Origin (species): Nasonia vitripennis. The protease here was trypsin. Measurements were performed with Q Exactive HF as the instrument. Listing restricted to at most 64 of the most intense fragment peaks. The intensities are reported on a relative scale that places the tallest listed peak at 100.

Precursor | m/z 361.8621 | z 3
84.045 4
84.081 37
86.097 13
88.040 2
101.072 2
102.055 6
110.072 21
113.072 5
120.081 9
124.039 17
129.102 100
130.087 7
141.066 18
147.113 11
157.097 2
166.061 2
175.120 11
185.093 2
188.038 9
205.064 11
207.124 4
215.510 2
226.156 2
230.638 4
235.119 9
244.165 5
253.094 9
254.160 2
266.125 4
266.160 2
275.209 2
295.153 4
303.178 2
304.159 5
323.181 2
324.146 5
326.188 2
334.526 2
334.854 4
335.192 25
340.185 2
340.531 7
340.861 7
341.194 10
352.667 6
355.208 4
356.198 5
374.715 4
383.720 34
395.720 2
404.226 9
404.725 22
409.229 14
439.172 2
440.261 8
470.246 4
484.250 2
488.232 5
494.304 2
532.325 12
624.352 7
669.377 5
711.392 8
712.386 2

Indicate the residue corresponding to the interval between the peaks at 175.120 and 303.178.
Peak-to-peak difference 128.058; matches glutamine (Q), residue mass 128.059.

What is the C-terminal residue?
That is arginine (R).

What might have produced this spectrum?
GM[+15.9949]IPHKTQR
Conf.: 0.99

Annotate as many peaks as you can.
84.08 → K-NH3 immonium
383.72 → y6++
335.19 → y5++
110.07 → H immonium
141.07 → b2-CH4SO+
86.10 → L/I immonium
532.33 → y4+
175.12 → y1+
205.06 → b2+
404.23 → y3+
440.26 → y7++
340.53 → precursor-CH4SO+++
669.38 → y5+
84.05 → Q-NH3 immonium
374.72 → y6-H2O++
326.19 → y5-H2O++
303.18 → y2+
101.07 → Q immonium
Likely interfering peptide: RPSM[+15.9949]IEHAK [z=3] - y1+ 147.11, b2+ 254.16, b3+ 341.19, y3+ 355.21, y4+ 484.25, b4+ 488.23